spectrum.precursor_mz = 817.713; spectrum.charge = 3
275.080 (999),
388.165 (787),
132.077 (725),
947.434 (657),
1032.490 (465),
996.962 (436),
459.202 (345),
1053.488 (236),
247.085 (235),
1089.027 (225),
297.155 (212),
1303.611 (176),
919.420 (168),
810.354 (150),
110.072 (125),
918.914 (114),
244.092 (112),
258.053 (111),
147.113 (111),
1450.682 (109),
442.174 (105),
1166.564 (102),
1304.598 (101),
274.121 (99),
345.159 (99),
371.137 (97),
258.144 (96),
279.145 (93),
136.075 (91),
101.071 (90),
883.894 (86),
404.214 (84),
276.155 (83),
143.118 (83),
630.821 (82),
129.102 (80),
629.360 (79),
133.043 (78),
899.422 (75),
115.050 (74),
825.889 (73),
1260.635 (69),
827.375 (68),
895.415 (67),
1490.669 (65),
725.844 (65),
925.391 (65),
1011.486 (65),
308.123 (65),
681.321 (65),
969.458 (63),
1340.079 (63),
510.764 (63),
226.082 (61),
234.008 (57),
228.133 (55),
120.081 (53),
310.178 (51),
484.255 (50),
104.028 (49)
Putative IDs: {"NC(cam)LAVGADEAFHIKDENYQEK": 0.99}
Monoisotopic mass: 2450.1172 Da
Share of listed intensity explained: 75%
Backbone bonds with an ion: 16 of 20
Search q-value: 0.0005
Fragment annotation: immonium Q at 101.071, immonium H at 110.072, immonium F at 120.081, y1-H2O at 129.102, immonium C(cam) at 133.043, immonium Y at 136.075, y1 at 147.113, int. EN-H2O at 226.082, int. AVG at 228.133, int. EN at 244.092, a2 at 247.085, b2-NH3 at 258.053, y2-H2O at 258.144, int. C(cam)L at 274.121, b2 at 275.080, y2 at 276.155, int. C(cam)LA at 345.159, b3-NH3 at 371.137, b3 at 388.165, y3 at 404.214, b4-NH3 at 442.174, b4 at 459.202, y5 at 681.321, y11++ at 725.844, y6 at 810.354, y13++ at 825.889, y15++ at 918.914, y15++ isotope at 919.420, y7 at 925.391, y16++ at 947.434, y17++ at 996.962, y18++ at 1032.490, y8 at 1053.488, y19++ at 1089.027, y9 at 1166.564, y10 at 1303.611, y11 at 1450.682

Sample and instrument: The digest was prepared with trypsin. Instrument: Q Exactive HF (fragmentation by HCD).